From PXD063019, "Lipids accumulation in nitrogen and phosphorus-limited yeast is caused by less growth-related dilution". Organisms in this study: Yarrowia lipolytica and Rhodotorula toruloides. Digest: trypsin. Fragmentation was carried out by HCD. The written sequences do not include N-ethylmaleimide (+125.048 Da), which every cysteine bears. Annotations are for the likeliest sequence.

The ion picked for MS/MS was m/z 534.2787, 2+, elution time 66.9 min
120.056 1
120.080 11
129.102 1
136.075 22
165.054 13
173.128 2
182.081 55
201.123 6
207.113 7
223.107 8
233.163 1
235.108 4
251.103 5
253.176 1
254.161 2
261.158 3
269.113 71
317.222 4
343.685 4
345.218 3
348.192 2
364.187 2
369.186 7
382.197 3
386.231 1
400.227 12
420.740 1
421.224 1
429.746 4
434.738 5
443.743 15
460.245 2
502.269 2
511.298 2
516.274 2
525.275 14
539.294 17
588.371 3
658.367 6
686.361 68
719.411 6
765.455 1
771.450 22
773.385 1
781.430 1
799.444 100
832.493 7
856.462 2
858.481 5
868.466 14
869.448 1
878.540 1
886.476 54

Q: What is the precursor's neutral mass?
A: A neutral mass of 1066.543 Da follows from (m/z − 1.00728) × 2.

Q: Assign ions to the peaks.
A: {"b7": 799.444, "y2": 269.113, "b6": 686.361, "y1": 182.081, "b8": 886.476, "imm. Y": 136.075, "a7": 771.450, "b5": 539.294, "b8 2+": 443.743, "p-H2O 2+": 525.275, "b8-H2O": 868.466, "b7 2+": 400.227, "imm. F": 120.080, "b3": 369.186, "int LS": 201.123, "a6": 658.367, "y2-H2O": 251.103, "b8-H2O 2+": 434.738, "a8": 858.481, "b6 2+": 343.685, "y3": 382.197, "int LF": 261.158, "y3-H2O": 364.187, "b2": 254.161, "int FLS": 348.192, "a5": 511.298, "int LS-CO": 173.128, "b7-H2O": 781.430, "int LF-CO": 233.163, "b8-NH3": 869.448}

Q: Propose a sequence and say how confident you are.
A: RPDGLFLSY [0.99]